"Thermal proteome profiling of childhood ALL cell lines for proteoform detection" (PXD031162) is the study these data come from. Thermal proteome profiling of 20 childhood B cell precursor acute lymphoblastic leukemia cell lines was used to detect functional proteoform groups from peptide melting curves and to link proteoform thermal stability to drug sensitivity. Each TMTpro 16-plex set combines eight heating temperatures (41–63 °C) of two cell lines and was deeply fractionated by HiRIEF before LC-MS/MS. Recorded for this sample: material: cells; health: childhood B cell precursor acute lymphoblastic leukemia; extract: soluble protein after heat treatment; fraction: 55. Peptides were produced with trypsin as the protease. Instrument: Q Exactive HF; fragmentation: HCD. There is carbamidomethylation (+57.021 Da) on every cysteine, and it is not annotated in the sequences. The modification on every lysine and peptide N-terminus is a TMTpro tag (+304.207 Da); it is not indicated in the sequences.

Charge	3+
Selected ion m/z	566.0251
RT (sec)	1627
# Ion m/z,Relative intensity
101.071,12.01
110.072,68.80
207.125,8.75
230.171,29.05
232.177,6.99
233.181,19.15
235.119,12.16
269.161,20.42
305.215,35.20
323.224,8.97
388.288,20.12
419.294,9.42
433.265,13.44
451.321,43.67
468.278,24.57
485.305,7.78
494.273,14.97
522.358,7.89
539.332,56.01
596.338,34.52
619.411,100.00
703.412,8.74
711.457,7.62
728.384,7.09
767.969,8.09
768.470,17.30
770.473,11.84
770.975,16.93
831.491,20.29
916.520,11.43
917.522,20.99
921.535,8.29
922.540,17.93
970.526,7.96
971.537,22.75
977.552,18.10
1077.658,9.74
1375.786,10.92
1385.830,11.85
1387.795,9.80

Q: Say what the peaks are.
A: immonium Q = 101.071 | tag ion = 305.215 | y1+ = 451.321 | y2+ = 522.358 | b4++ = 539.332 | y3+ = 619.411 | y5+ = 831.491 | b4+ = 1077.658

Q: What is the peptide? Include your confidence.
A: QKPDPAK [secure, 99%]

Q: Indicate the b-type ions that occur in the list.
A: b4.

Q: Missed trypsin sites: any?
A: No.